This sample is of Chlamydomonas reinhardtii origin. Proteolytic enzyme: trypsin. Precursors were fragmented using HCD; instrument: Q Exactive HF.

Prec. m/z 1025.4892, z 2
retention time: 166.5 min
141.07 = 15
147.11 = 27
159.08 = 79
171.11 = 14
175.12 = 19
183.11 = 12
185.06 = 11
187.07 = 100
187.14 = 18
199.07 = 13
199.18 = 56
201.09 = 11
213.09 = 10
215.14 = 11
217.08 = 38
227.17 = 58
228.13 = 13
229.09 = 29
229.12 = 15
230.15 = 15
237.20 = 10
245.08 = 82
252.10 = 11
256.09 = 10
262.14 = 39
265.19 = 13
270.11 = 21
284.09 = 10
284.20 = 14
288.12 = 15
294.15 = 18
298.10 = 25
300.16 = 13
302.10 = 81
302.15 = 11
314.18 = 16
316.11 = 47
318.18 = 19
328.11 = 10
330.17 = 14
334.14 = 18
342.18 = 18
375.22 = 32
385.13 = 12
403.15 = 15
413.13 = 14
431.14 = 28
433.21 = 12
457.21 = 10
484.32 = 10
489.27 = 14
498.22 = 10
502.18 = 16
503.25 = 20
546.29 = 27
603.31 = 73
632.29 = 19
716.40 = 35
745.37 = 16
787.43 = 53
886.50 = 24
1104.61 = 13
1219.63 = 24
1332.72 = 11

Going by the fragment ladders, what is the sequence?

For precursor m/z 1025.4892 and charge 2+: neutral mass 2048.964 Da.

y series, read from the C-terminus, starting from water plus a proton (19.018):
y1 147.11: +128.09 = K
y2 262.14: +115.03 = D
y3 375.22: +113.08 = L/I
y4 489.27: +114.05 = N
y5 546.29: +57.02 = G
y6 603.31: +57.02 = G
y7 716.40: +113.09 = L/I
y8 787.43: +71.03 = A
y9 886.50: +99.07 = V
y11 1104.61: +218.11 = a gap consistent with A + F
y12 1219.63: +115.02 = D
y13 1332.72: +113.09 = L/I
What is left from the last y ion to MH+: 717.25 = an unresolved gap

b ions in order from the N-terminus, measured from a proton (1.007):
b 187.07: +186.06 = a gap consistent with W, or A + D, or E + G
b 302.10: +115.03 = D
b 431.14: +129.04 = E
b 502.18: +71.04 = A

Given the precursor mass, the b ion at 502.18 and the y ion at 1332.72 break bonds that are 216.08 apart: a gap consistent with D + T, or E + S

Sequence with mass gaps: {186.06}DEA{216.08}LD{218.11}VALGGNLDK. Any L could be I.

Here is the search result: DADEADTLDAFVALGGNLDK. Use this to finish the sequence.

DA weighs 186.064, for the gap of 186.06.
DT weighs 216.075, for the gap of 216.08.
AF weighs 218.106, for the gap of 218.11.
Its calculated mass is 2048.954 Da, and the precursor gives 2048.964.

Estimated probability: 0.99
Fragment assignments:
147.11 y1
159.08 a2
171.11 internal VA
187.07 b2
187.14 internal TL-CO
199.07 internal DT-H2O
201.09 internal EA
215.14 internal TL
217.08 internal DT
228.13 internal NL
229.09 internal GGN
229.12 internal LD
245.08 internal DE
262.14 y2
270.11 internal ADT-H2O
284.09 b3-H2O
284.20 internal VAL
288.12 internal ADT
298.10 internal ADE-H2O
300.16 internal LDA
302.10 b3
316.11 internal ADE
318.18 internal AFV
330.17 internal DTL
334.14 internal DAF
342.18 internal LGGN
375.22 y3
403.15 a4
413.13 b4-H2O
431.14 b4
433.21 internal DAFV
489.27 y4
502.18 b5
546.29 y5
603.31 y6
716.40 y7
787.43 y8
886.50 y9
1104.61 y11
1219.63 y12
1332.72 y13